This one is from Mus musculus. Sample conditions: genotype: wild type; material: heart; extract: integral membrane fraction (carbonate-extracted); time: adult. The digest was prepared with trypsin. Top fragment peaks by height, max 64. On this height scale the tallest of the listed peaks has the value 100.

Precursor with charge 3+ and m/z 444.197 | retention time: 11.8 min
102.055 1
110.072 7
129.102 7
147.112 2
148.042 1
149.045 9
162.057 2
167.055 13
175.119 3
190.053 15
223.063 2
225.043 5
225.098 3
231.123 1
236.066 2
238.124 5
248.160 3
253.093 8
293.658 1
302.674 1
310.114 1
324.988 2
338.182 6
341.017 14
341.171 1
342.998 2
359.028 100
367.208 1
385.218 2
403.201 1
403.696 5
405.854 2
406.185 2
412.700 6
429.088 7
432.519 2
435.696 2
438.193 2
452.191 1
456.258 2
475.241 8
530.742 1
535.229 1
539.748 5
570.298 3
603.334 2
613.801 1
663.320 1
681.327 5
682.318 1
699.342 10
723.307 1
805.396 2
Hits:
  DHGSESDKHYR (prob. 99%)
Mods: none
Chemical formula: C54H79N19O21
Bonds covered: 8 of 10
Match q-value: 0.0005
Neutral mass: 1329.569 Da
Peptide ends: one end was not made by the enzyme
Residues the ladder does not order: S4-E5, S6-D7
Interpreted peaks: 475.241: y3, 253.093: b2, 110.072: Imm-H, 338.182: y2, 238.124: y3++, 539.748: y9++, 225.098: a2, 175.119: y1, 438.193: prec-H2O+++, 405.854: y10+++, 603.334: y4, 805.396: y6, 102.055: Imm-E, 293.658: y4-NH3++, 310.114: b3, 403.201: y6++, 530.742: y9-H2O++